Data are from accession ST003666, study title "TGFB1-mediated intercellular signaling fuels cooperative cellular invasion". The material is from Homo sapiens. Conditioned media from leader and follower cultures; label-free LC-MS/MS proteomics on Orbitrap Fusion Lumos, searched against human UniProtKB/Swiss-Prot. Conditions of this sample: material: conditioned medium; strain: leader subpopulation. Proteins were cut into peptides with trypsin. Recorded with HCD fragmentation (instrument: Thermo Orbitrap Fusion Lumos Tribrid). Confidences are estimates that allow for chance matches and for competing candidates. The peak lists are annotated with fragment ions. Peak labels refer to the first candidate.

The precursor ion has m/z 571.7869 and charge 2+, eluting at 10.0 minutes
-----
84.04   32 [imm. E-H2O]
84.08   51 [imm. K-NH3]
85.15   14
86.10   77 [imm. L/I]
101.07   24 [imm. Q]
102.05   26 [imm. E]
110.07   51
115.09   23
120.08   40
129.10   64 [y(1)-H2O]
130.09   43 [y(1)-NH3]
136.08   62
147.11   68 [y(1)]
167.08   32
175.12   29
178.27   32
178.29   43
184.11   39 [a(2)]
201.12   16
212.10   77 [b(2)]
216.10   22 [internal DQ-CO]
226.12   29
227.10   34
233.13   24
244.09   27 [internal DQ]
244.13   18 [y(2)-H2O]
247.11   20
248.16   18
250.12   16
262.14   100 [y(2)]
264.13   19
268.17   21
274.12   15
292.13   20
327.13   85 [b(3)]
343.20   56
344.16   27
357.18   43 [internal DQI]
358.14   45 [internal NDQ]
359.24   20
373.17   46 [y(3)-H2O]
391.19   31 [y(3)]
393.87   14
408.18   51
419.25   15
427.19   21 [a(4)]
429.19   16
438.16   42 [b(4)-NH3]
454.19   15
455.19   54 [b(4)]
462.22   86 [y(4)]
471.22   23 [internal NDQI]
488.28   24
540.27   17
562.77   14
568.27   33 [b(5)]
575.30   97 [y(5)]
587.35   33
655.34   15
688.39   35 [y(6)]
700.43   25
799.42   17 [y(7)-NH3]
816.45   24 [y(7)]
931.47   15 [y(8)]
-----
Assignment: PNDQILAEDK (prob. 99%)
Chemical formula: C48H79N13O19; Matched intensity: 60%; Cleavages seen: 8 of 9; Source protein: Adenosine kinase (ADK, P55263); Protein positions: 52-61; Organism: Homo sapiens; Neutral mass: 1141.559 Da; Residues the ladder does not order: P1-N2